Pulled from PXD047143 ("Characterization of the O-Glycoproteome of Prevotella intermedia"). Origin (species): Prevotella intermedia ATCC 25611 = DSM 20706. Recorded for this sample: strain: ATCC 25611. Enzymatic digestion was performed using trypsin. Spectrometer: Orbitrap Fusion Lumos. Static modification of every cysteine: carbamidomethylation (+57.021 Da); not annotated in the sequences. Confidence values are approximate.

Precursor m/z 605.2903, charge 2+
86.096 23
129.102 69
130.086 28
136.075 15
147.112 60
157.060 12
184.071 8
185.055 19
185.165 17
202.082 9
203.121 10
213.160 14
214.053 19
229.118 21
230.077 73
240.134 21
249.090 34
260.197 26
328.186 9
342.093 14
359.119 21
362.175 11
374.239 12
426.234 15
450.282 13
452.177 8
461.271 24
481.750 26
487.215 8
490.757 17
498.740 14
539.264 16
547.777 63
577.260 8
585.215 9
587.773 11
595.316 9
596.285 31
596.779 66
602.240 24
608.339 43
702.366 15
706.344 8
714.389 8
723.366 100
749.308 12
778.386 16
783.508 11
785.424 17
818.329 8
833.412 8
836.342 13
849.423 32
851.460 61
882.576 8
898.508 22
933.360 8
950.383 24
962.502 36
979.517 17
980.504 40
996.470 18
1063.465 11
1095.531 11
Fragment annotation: 147.112 y1 +K, 260.197 y2 +L, 374.239 y3 +N, 461.271 y4 +S, 608.339 y5 +F, 723.366 y6 +D, 851.460 y7 +K, 426.234 y7(2+), 980.504 y8 +E, 490.757 y8(2+), 547.777 y9(2+) +N, 230.077 b2 +N[Deamidated]N, 359.119 b3 +E, 487.215 b4 +K, 602.240 b5 +D, 749.308 b6 +F, 836.342 b7 +S, 950.383 b8 +N, 1063.465 b9 +L, 129.102 y1-H2O, 130.086 y1-NH3, 706.344 y6-NH3, 481.750 y8-H2O(2+), 539.264 y9-NH3(2+), 342.093 b3-NH3, 585.215 b5-NH3, 818.329 b7-H2O, 933.360 b8-NH3, 202.082 a2, 596.285 precursor-H2O(2+), 596.779 precursor-NH3(2+), 86.096 immonium L/I
Plausible peptides:
1) N[Deamidated]NEKDFSNLK, 50%
2) NN[Deamidated]EKDFSNLK, 45%
Positional isomers that this scan does not fully resolve.